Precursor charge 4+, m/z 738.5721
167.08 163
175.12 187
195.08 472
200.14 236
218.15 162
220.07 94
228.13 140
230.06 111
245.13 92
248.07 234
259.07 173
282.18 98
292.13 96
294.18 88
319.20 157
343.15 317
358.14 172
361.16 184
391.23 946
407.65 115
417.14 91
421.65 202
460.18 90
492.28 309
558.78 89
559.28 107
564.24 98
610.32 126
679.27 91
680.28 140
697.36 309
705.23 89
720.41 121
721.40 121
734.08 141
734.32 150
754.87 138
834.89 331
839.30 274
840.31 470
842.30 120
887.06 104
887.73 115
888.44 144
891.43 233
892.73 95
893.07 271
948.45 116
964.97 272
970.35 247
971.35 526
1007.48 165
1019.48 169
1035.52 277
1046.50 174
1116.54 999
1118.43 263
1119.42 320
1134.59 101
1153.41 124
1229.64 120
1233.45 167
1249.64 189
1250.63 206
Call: QM[+15.9949]GTEC[+57.0215]HYFIC[+57.0215]DVGNREEVYQTAK
Confidence in the match: 90%
Molecular formula: C124H187N35O43S3; Calculated mass: 2950.2684 Da; Precursor error: -3.1 ppm; Share of listed intensity explained: 27%; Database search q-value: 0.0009; Protein's organism: Homo sapiens; Residues the ladder does not order: Q1-M2, G3-H7, V13-V19, Y20-Q21, A23-K24
Annotation: 200.14 y2-18, 218.15 y2, 259.07 b2-17, 319.20 y3, 417.14 b4-17, 421.65 b7-18^2, 610.32 y5, 697.36 y12^2, 705.23 b6-18, 734.08 p-18^4, 734.32 p-17^4, 754.87 y13^2, 834.89 y14^2, 842.30 b7-18, 891.43 y15^2, 892.73 y22^3, 893.07 y22^3 isotope, 964.97 y16^2, 1046.50 y17^2, 1153.41 b9-17
Probably co-isolated: GANDFMC[+57.0215]DEMER (2+), giving 175.12 y1, 358.14 b4, 564.24 y4, 679.27 y5, 839.30 y6

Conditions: Biological source: Homo sapiens. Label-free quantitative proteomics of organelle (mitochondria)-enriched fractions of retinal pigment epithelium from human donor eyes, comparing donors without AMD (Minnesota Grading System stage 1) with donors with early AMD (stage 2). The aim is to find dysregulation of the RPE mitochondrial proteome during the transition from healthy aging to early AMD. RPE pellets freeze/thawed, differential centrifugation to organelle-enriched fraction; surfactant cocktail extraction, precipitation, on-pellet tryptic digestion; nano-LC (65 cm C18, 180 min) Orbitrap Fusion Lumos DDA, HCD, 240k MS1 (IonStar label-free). Sample conditions: material: retinal pigment epithelium, organelle-enriched fraction; clinical group: early AMD (Minnesota Grading System stage 2). Enzyme used for proteolysis: trypsin. MS/MS acquired on Orbitrap Fusion Lumos.